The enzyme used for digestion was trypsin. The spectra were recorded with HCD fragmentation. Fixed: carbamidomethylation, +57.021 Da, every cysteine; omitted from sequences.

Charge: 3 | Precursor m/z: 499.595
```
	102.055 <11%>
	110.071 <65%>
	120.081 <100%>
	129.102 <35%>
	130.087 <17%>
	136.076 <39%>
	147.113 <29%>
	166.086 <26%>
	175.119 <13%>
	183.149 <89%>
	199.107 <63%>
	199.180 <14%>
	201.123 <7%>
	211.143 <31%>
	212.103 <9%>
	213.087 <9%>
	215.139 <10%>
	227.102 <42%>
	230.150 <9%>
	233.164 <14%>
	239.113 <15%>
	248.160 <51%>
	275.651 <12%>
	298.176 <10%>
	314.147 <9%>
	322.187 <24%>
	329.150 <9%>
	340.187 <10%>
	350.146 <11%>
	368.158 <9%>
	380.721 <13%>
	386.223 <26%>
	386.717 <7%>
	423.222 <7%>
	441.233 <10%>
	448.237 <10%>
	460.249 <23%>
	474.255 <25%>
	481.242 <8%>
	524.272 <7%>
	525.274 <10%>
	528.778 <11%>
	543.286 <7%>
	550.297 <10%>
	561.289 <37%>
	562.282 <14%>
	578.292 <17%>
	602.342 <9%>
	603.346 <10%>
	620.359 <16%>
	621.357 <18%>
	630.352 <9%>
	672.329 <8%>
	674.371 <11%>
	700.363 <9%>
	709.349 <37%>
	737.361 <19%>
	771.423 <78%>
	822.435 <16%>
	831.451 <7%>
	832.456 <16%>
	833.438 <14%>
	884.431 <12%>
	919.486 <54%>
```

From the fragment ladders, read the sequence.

The precursor ion at m/z 499.595 carries charge 3+, so its neutral mass is 1495.763 Da.

y series from the C-terminal end, starting value H2O + H+ (19.018):
y1 147.113: +128.095 = K
y2 248.160: +101.047 = T
y4 448.237: +200.077 = a gap, perhaps A + E
y5 562.282: +114.045 = N
y6 709.349: +147.067 = F
y7 822.435: +113.086 = L/I
y8 919.486: +97.051 = P
Subtract the last y ion from the whole peptide (MH+): 577.28 = a gap of unknown composition

The b series is read from the N-terminus and starts from a proton (1.007):
b2 211.143: +210.136 = a gap, perhaps L/I + P
b3 340.187: +129.044 = E
b4 441.233: +101.046 = T
b5 578.292: +137.059 = H

So far the sequence reads [gap 210.136]ETHPLFN[gap 200.077]TK, with masses in place of the unread parts. Leu and Ile weigh the same, so both are written L.

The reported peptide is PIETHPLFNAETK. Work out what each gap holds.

The gap of 210.136 is PI, calculated 210.137.
The gap of 200.077 is AE, calculated 200.080.
Whole peptide: calculated 1495.767 Da, measured 1495.763.

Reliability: very strong, 99%
Fragment ions: immonium F = 120.081, a2+ = 183.149, immonium H = 110.071, y8+ = 919.486, y2+ = 248.160, y6+ = 709.349, y1-H2O+ = 129.102, b2+ = 211.143, y1+ = 147.113, y8++ = 460.249, y1-NH3+ = 130.087, b5+ = 578.292, y7+ = 822.435, int. TH = 239.113, y5+ = 562.282, immonium E = 102.055, int. ETH-H2O = 350.146, y9++ = 528.778, b9++ = 525.274, a5+ = 550.297, b4+ = 441.233, y4+ = 448.237, b3+ = 340.187, int. ETH = 368.158, y12++ = 700.363, y2-H2O+ = 230.150, int. IETH = 481.242, b4-H2O+ = 423.222